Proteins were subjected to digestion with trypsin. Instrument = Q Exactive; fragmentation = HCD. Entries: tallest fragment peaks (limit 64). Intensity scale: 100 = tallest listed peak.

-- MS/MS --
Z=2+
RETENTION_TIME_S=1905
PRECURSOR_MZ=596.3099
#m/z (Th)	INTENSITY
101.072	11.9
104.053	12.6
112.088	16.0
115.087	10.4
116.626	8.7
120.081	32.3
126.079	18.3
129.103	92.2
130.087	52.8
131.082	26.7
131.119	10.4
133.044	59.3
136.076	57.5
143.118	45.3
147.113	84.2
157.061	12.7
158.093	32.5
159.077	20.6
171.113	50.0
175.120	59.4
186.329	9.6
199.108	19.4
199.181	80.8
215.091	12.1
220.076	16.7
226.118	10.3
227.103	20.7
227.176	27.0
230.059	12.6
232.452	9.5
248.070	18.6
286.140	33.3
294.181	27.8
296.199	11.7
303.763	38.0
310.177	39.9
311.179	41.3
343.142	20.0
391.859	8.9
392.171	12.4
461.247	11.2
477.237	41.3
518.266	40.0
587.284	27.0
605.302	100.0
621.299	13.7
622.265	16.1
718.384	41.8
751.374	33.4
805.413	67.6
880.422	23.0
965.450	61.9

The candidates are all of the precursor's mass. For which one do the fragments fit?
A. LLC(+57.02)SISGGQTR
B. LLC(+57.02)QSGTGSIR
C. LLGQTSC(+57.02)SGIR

Final answer: A, LLC(+57.02)SISGGQTR. Matched b and y ion counts: 8 for A, 4 for B and 3 for C.

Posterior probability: 0.99
Marked peaks: y1 175.120 | y4 461.247 | y5 518.266 | y6 605.302 | y7 718.384 | y8 805.413 | y9 965.450 | b2 227.176 | y1-NH3 158.093 | y6-H2O 587.284 | a2 199.181 | imm. Q 101.072 | imm. R-NH3 112.088 | imm. C(cam) 133.044